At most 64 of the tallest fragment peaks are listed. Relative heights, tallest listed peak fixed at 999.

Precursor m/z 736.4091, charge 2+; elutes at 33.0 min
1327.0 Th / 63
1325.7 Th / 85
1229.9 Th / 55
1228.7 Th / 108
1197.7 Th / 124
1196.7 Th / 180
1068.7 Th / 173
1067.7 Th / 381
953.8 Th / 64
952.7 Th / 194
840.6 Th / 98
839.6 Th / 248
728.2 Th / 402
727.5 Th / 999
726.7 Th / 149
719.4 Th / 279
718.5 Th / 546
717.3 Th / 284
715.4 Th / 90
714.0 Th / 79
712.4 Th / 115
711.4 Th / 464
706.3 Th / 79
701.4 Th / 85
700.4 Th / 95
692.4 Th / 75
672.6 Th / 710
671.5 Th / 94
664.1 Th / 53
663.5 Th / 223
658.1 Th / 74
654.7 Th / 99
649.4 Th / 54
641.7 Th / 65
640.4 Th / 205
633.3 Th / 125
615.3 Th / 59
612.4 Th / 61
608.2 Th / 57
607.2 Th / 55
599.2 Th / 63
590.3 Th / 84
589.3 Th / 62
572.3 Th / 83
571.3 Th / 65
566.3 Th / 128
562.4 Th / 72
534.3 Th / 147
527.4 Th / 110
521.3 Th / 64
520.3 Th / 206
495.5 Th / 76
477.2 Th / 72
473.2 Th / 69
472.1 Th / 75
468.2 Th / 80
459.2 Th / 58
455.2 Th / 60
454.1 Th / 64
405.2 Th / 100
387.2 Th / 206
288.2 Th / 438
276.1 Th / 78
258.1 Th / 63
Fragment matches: 276.1 -> y2 +EK, 405.2 -> y3 +E, 520.3 -> y4 +D, 633.3 -> y5 +I, 527.4 -> b4, 640.4 -> b5 +L, 711.4 -> b6 +A, 839.6 -> b7 +K, 952.7 -> b8 +I, 1067.7 -> b9 +D, 1196.7 -> b10 +E, 1325.7 -> b11 +E, 663.5 -> b11²⁺, 387.2 -> y3-H2O, 615.3 -> y5-H2O, 612.4 -> a5, 727.5 -> p-H2O²⁺, 521.3 -> y4 isotope, 712.4 -> b6 isotope, 840.6 -> b7 isotope, 953.8 -> b8 isotope, 1068.7 -> b9 isotope, 1197.7 -> b10 isotope
Potential peptides:
1. LREQLAKIDEEK, 99%
Modified residues: none
Monoisotopic mass: 1470.8042 Da
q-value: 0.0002
Protein match: Uncharacterized protein (BAE27_02405, A0A1E7YYU1)
Location: 31-42
Species: Acidithiobacillus caldus
Measured neutral mass: 1470.804 Da
Residues the ladder does not order: L1-Q4

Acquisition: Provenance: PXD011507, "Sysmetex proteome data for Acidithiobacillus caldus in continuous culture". The biological material was derived from Acidithiobacillus caldus. Recorded for this sample: strain: DSM 8584; genome: GCF_000175575.2; setting: axenic continuous culture, 38 °C; medium: Mackintosh basal salt medium with 5 mM potassium tetrathionate, pH 2.0. Protease: trypsin. Instrument used: LTQ Orbitrap Elite. Fragmentation used: CID. MS2 resolution: low (0.5 m/z tolerance).